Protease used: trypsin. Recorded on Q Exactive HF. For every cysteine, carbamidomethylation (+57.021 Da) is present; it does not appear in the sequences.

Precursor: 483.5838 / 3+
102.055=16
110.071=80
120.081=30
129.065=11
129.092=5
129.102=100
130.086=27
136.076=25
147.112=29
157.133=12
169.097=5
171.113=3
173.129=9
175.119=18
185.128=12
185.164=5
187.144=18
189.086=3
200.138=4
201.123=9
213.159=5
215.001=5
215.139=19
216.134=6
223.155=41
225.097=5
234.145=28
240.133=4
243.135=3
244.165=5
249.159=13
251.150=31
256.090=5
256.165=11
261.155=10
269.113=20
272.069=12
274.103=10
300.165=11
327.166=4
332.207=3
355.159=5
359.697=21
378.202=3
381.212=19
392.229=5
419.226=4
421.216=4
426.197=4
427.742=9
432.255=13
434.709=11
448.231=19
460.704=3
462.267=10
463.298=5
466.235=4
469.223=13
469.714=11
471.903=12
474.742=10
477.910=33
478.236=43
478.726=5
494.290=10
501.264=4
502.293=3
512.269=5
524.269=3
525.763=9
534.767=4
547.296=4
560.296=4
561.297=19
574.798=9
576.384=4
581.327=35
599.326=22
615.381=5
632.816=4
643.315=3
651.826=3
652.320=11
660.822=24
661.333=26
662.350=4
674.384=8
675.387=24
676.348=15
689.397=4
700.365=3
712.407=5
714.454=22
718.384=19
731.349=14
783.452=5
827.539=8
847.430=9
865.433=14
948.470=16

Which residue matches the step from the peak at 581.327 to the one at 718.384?
Taking the difference yields 137.057, in agreement with histidine (H), residue mass 137.059.

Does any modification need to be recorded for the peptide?
Nope.

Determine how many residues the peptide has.
Its length is 13 residues.

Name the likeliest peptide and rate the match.
KGDTVTEHSIFSK
Posterior probability: 99%
Other contenders: nothing close

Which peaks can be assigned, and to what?
immonium E at 102.06, immonium H at 110.07, immonium F at 120.08, y1-H2O at 129.10, y1-NH3 at 130.09, y1 at 147.11, b2-NH3 at 169.10, TV-CO internal at 173.13, TV internal at 201.12, y2-H2O at 216.13, HS internal at 225.10, y2 at 234.15, GDT-H2O internal at 256.09, GDT internal at 274.10, y6 2+ at 359.70, y3 at 381.21, b8-NH3 2+ at 426.20, b8 2+ at 434.71, b9-H2O 2+ at 469.22, b9-NH3 2+ at 469.71, y8 2+ at 474.74, precursor-NH3 3+ at 477.91, y4 at 494.29, b5 at 501.26, y9 2+ at 524.27, b10-H2O 2+ at 525.76, b10 2+ at 534.77, y10 2+ at 574.80, y5 at 581.33, y12 2+ at 660.82, y6-H2O at 700.37, y6 at 718.38, b7 at 731.35, y7 at 847.43, y8 at 948.47

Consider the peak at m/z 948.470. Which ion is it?
Identity of m/z 948.470: y8 - the last 8 residues (TEHSIFSK), charge 1+.

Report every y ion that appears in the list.
y1, y2, y3, y4, y5, y6, y7, y8, y9, y10 and y12.

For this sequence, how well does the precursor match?
Calculation gives m/z 483.5842, hence an error of -0.8 ppm.